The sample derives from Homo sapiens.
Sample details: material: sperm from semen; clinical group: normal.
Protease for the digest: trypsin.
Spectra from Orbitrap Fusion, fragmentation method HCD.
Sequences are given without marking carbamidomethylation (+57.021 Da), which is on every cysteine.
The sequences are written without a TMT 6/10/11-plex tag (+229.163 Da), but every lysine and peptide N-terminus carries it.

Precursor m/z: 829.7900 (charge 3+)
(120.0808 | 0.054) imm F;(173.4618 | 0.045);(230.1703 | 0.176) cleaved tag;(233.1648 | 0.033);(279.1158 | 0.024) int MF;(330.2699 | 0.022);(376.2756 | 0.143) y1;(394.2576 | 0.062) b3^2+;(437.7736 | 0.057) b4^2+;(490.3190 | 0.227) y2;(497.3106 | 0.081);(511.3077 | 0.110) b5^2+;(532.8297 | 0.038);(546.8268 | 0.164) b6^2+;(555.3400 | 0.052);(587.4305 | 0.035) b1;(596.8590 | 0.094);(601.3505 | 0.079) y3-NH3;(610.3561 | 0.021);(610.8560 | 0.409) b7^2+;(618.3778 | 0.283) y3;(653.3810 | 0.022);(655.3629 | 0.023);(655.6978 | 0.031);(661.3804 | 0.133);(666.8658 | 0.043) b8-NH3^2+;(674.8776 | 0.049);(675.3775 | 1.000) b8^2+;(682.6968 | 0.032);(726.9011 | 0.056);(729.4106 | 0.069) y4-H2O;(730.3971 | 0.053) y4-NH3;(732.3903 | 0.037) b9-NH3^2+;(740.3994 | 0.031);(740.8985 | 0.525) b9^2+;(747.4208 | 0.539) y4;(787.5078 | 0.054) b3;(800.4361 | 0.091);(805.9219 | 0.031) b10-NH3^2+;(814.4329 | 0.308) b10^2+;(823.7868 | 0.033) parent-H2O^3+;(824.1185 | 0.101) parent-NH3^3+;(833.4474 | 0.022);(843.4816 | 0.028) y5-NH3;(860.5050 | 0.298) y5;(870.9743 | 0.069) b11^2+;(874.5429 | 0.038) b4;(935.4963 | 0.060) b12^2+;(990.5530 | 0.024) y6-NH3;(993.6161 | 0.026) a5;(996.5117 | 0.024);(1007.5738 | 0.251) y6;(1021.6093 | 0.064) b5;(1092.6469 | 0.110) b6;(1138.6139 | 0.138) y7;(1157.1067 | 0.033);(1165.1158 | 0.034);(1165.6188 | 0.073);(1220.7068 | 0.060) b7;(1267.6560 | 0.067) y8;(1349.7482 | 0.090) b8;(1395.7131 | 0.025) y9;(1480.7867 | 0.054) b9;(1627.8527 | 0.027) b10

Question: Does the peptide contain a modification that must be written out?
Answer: Modifications to report: none.

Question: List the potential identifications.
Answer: KAESFAQEMFIEQNK, probability 0.99

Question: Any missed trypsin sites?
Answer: Missed cleavages: 1; C-terminal to K1.

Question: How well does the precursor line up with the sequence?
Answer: The computed m/z is 829.7889; the error is therefore +1.4 ppm.

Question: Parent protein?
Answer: Shootin-1 (SHTN1, A0MZ66), residues 230 to 244.